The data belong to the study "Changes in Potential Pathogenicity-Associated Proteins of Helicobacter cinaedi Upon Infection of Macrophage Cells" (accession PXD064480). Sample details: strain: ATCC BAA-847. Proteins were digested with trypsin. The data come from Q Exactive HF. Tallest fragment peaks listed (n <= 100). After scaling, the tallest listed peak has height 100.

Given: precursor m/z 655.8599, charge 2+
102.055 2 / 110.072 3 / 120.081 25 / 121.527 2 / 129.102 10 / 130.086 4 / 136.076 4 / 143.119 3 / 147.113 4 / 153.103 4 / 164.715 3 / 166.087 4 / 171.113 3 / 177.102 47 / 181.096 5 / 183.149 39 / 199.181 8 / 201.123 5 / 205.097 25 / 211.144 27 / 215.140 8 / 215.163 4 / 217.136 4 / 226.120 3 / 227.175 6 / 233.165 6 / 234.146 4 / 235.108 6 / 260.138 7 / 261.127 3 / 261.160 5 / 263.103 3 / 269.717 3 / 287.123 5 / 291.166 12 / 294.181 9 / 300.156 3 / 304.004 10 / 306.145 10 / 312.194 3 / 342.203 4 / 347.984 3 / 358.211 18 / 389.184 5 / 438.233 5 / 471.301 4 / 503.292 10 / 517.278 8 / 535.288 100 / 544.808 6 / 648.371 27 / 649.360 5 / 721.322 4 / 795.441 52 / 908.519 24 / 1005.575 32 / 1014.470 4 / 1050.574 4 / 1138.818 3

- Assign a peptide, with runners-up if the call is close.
  GFTPLFLPFGSK 0.99

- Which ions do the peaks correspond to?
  {"147.11": "y_1 +K", "234.15": "y_2 +S", "291.17": "y_3 +G", "438.23": "y_4 +F", "535.29": "y_5 +P", "648.37": "y_6 +L", "795.44": "y_7 +F", "908.52": "y_8 +L", "1005.58": "y_9 +P", "503.29": "y_9^2", "205.10": "b_2 +GF", "306.15": "b_3 +T", "129.10": "y_1-18", "130.09": "y_1-17", "517.28": "y_5-18", "544.81": "y_10-18^2", "177.10": "a_2", "183.15": "int PL-28", "211.14": "int PL", "233.17": "int LF-28", "261.16": "int LF", "294.18": "int TPL-18", "312.19": "int TPL", "358.21": "int PLF", "389.18": "int PFGS", "120.08": "imm(F)"}

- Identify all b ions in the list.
  b2 and b3.

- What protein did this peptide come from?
  Carbamoyltransferase (hypF, A0AAI8MLP4), residues 444 to 455.

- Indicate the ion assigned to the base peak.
  The peak at m/z 535.288 is assigned to y_5, which represents the last 5 residues (PFGSK), charge 1+.

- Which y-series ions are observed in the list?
  y1, y2, y3, y4, y5, y6, y7, y8 and y9.